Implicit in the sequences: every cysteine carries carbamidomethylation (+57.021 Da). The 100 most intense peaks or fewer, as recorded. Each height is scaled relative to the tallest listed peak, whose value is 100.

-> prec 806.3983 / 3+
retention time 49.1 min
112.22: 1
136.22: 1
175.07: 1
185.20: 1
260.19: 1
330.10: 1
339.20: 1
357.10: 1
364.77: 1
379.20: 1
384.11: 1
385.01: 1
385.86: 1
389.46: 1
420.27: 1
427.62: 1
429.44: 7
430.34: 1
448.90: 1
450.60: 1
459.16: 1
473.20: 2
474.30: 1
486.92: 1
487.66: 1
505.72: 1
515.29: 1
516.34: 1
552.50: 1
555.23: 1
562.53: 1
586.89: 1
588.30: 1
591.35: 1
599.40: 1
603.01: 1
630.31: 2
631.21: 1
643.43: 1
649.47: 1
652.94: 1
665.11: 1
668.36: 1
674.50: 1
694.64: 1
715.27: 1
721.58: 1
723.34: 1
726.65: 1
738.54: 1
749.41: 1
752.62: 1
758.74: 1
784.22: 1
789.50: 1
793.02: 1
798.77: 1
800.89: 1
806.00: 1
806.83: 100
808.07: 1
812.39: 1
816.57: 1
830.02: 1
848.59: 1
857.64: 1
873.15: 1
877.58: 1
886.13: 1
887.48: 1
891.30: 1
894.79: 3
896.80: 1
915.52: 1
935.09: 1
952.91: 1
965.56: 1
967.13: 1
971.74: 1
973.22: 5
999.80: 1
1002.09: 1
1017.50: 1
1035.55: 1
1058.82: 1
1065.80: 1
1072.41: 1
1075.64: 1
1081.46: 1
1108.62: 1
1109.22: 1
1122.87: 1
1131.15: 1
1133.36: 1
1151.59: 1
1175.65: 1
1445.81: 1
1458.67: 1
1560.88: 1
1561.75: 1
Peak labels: 175.07 y1 +R, 473.20 y4 +QGI, 588.30 y5 +D, 857.64 y7 +LR, 429.44 y7 2+, 738.54 y13 2+, 894.79 y16 2+ +QAL, 515.29 b4, 1445.81 b13, 723.34 b13 2+, 1560.88 b14 +D, 915.52 b16 2+ +LR, 973.22 b17 2+ +D, 812.39 b7-NH3, 136.22 imm Y, 474.30 y4 isotope
Interpretation: TRQEDQALGPYADDLRDQGIR - 99%
Modified residues: none
Formula: C100H161N33O37
Precursor mass error: -0.0 ppm
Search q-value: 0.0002
Order taken from the database: T1-E4, Q6-L8, G9-D13, L15-R16, Q18-I20

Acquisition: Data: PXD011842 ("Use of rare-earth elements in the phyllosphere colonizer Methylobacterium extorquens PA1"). The sample was taken from Methylorubrum extorquens PA1. Conditions of this sample: strain: PA1; material: bacterial cells. Enzyme: trypsin. The instrument was Orbitrap Fusion, and the fragmentation method was HCD. The fragment scans are low resolution (about ±0.5 m/z).